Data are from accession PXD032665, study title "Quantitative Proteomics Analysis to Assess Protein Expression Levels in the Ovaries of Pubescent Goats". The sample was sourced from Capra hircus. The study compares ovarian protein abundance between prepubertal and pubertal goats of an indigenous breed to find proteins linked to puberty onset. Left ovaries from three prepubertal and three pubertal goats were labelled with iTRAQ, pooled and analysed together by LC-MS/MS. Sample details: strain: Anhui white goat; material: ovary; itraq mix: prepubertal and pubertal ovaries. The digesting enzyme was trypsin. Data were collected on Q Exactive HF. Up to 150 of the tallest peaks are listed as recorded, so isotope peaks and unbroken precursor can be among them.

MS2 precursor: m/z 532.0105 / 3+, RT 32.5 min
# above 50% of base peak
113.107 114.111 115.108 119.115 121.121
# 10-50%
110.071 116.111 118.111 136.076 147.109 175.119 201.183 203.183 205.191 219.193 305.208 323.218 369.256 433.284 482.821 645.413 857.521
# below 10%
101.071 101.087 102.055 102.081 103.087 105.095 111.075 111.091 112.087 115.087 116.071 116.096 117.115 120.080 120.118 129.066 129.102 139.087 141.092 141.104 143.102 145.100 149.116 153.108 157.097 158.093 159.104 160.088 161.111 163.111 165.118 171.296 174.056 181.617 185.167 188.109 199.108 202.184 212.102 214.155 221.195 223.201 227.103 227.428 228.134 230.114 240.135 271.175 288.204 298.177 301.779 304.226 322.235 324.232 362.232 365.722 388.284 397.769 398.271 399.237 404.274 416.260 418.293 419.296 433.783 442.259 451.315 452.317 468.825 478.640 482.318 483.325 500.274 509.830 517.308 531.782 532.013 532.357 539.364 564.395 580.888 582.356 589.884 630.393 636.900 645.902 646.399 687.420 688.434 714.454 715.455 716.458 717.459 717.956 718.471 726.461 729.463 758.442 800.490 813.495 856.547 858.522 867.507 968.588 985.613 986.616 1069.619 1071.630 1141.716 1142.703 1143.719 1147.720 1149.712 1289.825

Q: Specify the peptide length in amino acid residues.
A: Residues: 9.

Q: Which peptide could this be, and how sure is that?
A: [+304.2054]-K[+304.2054]GAVITQIR
Match probability: 0.99

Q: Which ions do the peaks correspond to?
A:
121.121,tag reporter
119.115,tag reporter
115.108,tag reporter
114.111,tag reporter
113.107,tag reporter
118.111,tag reporter
116.111,tag reporter
857.521,y8
175.119,y1
482.821,b4^2
369.256,b1^2
433.284,b3^2
645.413,b7-NH3^2
532.013,parent^3
630.393,y5
580.888,b6-H2O^2
858.522,y8 iso1
729.463,y6
517.308,y4
1289.825,b7-NH3
101.071,Imm-Q
158.093,y1-NH3
397.769,b2^2
800.490,y7
120.118,tag reporter
288.204,y2
112.087,Imm-R-NH3
433.783,b3^2 iso1
271.175,y2-NH3
228.134,internal-GAV
539.364,b5^2
416.260,y3
117.115,tag reporter
589.884,b6^2
399.237,y3-NH3
483.325,b4^2 iso1
398.271,b2^2 iso1
500.274,y4-NH3

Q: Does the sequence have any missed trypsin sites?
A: 1: after K1.

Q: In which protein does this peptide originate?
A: Vigilin (HDLBP, A0A452FND3), residues 1071 to 1079 (not unique: other genes encoding it, 5).

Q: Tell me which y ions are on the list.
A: y1, y2, y3, y4, y5, y6, y7 and y8.

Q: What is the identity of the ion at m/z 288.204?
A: Assignment for m/z 288.204: y2, i.e. the last 2 residues (IR), charge 1+.